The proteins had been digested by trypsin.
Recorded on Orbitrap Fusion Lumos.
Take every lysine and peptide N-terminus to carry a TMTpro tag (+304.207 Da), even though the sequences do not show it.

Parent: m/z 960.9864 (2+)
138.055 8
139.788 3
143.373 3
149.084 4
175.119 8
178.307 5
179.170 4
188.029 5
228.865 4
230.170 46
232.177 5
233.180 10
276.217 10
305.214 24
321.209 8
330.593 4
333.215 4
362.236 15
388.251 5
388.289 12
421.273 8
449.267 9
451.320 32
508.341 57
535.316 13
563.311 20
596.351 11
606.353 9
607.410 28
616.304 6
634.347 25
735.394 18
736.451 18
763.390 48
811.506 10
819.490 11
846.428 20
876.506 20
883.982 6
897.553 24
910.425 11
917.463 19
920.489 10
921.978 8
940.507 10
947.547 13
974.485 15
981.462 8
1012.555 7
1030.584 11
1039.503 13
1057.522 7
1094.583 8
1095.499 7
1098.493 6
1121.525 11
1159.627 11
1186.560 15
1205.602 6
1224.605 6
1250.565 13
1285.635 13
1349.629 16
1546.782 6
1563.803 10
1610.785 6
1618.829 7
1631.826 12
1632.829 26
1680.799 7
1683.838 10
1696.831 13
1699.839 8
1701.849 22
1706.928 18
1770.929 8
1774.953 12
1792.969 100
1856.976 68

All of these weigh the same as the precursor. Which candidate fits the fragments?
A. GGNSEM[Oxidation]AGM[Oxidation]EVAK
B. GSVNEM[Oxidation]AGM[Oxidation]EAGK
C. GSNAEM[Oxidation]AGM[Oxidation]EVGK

C (GSNAEM[Oxidation]AGM[Oxidation]EVGK). The number of matched b and y ions is 2 for A, 4 for B and 12 for C.

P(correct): 99%
Peak identities:
508.34: y2
763.39: b5
451.32: y1
607.41: y3
634.35: b4
305.21: tag ion
846.43: b6-CH4SO
876.51: y6-CH4SO
563.31: b3
917.46: b7-CH4SO
735.39: a5
736.45: y4
1349.63: b11-CH4SO
362.24: b1
974.49: b8-CH4SO
535.32: a3
1250.57: b10-CH4SO
947.55: y7-CH4SO
910.43: b6
1121.53: b9-CH4SO
819.49: y5-CH4SO
940.51: y6
606.35: a4
449.27: b2
1094.58: y8-CH4SO
981.46: b7
421.27: a2